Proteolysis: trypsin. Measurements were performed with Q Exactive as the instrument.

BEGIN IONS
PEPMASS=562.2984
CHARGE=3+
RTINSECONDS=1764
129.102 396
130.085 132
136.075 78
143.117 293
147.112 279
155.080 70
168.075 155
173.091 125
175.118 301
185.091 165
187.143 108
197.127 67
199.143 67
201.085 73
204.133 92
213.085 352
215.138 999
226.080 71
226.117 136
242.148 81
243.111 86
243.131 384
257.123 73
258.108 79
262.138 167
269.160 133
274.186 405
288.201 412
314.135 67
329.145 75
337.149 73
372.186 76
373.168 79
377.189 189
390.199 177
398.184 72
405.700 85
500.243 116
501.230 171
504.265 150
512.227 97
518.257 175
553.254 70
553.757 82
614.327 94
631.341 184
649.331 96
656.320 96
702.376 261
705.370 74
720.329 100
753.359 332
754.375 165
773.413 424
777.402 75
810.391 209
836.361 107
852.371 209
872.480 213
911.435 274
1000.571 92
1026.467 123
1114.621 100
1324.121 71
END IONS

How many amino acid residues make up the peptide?
Peptide length = 15 residues.

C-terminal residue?
Lysine (K).

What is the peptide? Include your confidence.
LEAEQNKVAALQQDK
How sure: high, 99%

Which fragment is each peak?
  215.138 a(2)
  773.413 y(7)
  129.102 y(1)-H2O
  243.131 b(2)
  147.112 y(1)
  702.376 y(6)
  872.480 y(8)
  631.341 y(5)
  390.199 y(3)
  518.257 y(4)
  501.230 y(4)-NH3
  262.138 y(2)
  130.085 y(1)-NH3
  500.243 y(4)-H2O
  1114.621 y(10)
  1000.571 y(9)
  242.148 int VAA
  373.168 y(3)-NH3
  372.186 y(3)-H2O
  777.402 y(14)-H2O^2+
  329.145 int AEQ
  553.254 b(5)-H2O